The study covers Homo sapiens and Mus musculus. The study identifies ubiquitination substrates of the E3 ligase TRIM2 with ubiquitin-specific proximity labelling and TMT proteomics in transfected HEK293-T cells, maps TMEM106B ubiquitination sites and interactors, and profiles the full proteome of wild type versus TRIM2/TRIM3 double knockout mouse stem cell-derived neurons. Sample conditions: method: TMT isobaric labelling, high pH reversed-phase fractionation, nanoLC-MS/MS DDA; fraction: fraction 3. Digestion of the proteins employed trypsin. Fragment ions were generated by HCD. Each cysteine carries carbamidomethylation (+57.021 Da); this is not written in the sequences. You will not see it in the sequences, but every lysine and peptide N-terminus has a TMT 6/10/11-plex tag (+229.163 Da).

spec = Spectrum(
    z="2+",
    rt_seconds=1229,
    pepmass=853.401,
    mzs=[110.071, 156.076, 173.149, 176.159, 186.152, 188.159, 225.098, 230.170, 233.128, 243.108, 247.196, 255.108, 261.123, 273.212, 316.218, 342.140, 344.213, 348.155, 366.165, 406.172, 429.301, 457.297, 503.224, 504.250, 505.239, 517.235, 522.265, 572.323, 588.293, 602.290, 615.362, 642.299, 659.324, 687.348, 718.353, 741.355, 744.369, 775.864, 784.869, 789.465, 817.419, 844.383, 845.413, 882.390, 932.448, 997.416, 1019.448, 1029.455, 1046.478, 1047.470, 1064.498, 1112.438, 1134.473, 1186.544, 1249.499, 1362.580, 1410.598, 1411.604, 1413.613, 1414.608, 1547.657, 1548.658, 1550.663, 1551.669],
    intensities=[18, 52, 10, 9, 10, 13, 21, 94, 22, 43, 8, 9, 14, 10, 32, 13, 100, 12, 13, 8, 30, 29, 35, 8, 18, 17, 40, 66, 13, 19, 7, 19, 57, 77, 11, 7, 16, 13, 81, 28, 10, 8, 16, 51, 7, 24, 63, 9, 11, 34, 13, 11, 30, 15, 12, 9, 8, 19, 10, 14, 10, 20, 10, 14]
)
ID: NIDDGTSDRPYSH, 0.99
Mods: only the fixed ones
Formula: C68[13C]4H109N20[15N]O27
Matched intensity: 65%
From protein: Large ribosomal subunit protein eL27 (RPL27, P61353)
Neutral mass: 1704.787 Da
Cleavage: one end was not made by the enzyme
Stretches of unproven order: none
Peak labels:
y1 156.076
y2 243.108
y3 406.172
y4 503.224
y5 659.324
y9 1019.448
y10 1134.473
y11 1249.499
y12 1362.580
b1 344.213
b2 457.297
b3 572.323
b4 687.348
b5 744.369
b6 845.413
b7 932.448
b8 1047.470
b9++ 602.290
b12++ 775.864
y2-H2O 225.098
y5-NH3 642.299
b8-H2O 1029.455
b9-NH3 1186.544
a1 316.218
a2 429.301
a6 817.419
p-H2O++ 844.383
internal-PY-CO 233.128
internal-PY 261.123
internal-PYS 348.155
imm H 110.071
intact tag 230.170